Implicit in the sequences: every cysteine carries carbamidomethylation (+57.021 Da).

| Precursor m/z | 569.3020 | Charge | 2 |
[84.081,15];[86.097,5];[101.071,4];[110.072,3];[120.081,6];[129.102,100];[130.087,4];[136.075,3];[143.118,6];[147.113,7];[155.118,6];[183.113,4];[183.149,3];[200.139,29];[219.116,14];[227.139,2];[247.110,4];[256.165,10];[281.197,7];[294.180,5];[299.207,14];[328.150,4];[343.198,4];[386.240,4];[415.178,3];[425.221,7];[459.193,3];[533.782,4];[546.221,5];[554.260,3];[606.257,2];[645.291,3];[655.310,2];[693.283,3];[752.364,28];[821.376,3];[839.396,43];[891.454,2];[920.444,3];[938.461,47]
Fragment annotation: 84.08 imm(K-NH3) | 120.08 imm(F) | 129.10 y1-H2O | 130.09 y1-NH3 | 147.11 y1 | 183.11 b2-NH3 | 200.14 b2 | 281.20 b3-H2O | 294.18 y2 | 299.21 b3 | 328.15 internal PTE | 386.24 b4 | 415.18 internal SPTE | 425.22 y3 | 459.19 internal PTEM | 533.78 y9²⁺ | 554.26 y4 | 606.26 internal PTEMF | 655.31 y5 | 752.36 y6 | 839.40 y7 | 938.46 y8
Peptide candidates:
1. AKVSPTEMFK (99%)
Elemental formula: C51H84N12O15S
Monoisotopic mass: 1136.5900 Da
Intensity explained: 81%
Backbone bonds with an ion: 9 of 9
From protein: cysteine--tRNA ligase (SMACR_03362, A0A8S8ZV43)
Protein positions: 794-803
Neutral mass: 1136.589 Da

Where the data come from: The sample under study is from Sordaria macrospora. Enzyme: trypsin.